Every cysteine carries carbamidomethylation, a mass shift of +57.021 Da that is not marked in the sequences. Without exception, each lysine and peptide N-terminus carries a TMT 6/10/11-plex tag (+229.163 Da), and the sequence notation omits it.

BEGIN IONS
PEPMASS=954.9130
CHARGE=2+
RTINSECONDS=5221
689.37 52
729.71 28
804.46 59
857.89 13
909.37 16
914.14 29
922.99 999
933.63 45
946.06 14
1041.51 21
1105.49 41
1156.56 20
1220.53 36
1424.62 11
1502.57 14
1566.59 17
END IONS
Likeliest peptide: LCADDECSMLM[+15.9949]YR (prob. 90%) or LCADDECSM[+15.9949]LMYR (prob. 5%)
The peaks do not settle the modification site.
Modified residues: oxidation on M11
Formula: C74[13C]4H126N19[15N]O27S4
Theoretical neutral mass: 1907.8089 Da
Precursor mass error: +1.4 ppm
Cleavages seen: 5 of 12
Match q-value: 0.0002
Precursor neutral mass: 1907.811 Da
Stretches of unproven order: C2-D4, C7-L10, M11-R13
Annotated peaks, assuming the first: 689.37 = b4; 804.46 = b5; 933.63 = b6; 1105.49 = y8; 1220.53 = y9; 1424.62 = b10; 1566.59 = y12

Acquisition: Derived from Homo sapiens. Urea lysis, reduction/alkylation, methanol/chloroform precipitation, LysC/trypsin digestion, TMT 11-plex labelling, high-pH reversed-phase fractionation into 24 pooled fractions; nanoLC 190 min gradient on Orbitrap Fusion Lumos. Sample details: run type: fraction series; strain: Jurkat; material: cells; health: T-cell acute lymphoblastic leukemia cell line; time: 4 hours; tmt channels: vehicle (DMSO) x3, ALV1 1 µM, ALV2 1 µM; fraction: 9. Digestion was done with trypsin. Spectra were recorded on Orbitrap Fusion Lumos using CID fragmentation. The fragment scans are low resolution (about ±0.5 m/z).